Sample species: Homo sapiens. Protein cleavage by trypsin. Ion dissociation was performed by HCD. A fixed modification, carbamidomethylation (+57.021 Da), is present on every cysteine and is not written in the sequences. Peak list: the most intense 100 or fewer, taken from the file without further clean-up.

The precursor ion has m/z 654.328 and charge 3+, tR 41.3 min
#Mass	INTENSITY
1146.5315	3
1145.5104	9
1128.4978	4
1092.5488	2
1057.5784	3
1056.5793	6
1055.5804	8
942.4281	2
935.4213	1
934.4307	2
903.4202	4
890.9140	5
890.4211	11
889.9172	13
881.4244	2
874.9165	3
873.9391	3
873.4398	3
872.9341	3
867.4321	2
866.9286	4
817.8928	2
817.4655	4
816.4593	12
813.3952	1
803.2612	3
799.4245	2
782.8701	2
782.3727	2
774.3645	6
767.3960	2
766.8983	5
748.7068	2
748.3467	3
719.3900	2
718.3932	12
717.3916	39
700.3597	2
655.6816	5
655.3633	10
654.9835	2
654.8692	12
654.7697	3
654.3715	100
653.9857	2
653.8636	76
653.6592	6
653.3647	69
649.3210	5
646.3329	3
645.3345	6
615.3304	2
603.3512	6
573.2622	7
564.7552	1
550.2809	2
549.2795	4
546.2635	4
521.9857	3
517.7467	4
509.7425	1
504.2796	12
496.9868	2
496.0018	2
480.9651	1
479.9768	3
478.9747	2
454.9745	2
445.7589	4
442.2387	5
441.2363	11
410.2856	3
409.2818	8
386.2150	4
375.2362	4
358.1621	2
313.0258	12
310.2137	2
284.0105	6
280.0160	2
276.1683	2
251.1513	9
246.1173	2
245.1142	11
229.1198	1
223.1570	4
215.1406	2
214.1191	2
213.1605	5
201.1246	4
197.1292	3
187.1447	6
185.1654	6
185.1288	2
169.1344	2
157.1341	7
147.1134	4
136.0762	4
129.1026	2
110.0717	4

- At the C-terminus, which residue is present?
  Arginine, R.

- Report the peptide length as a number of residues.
  17 residues long.

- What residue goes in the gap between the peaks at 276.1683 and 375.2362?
  Taking the difference yields 99.0679, in agreement with valine (V), residue mass 99.0684.

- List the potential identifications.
  VLEGM[Oxidation]VEENQVNVEVTR
Certainty: secure, 99%
Could also be: -

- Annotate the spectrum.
  717.3916 -> y6; 504.2796 -> y4; 816.4593 -> y7; 718.3932 -> y6 13C; 1145.5104 -> b10; 603.3512 -> y5; 185.1654 -> a2; 645.3345 -> b6; 774.3645 -> b7; 213.1605 -> b2; 375.2362 -> y3; 546.2635 -> b5; 817.4655 -> y7 13C; 1128.4978 -> b10-NH3; 903.4202 -> b8; 646.3329 -> b6 13C; 874.9165 -> y15^2; 799.4245 -> y7-NH3; 358.1621 -> internal VEE; 700.3597 -> y6-NH3; 719.3900 -> y6 13C2; 276.1683 -> y2

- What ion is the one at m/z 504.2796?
  The peak at m/z 504.2796 comes from y4, that is, the last 4 residues (EVTR), charge 1+.

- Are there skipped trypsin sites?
  Zero missed sites.

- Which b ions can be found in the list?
  b2, b5, b6, b7, b8 and b10.

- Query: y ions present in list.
  y2, y3, y4, y5, y6, y7 and y15.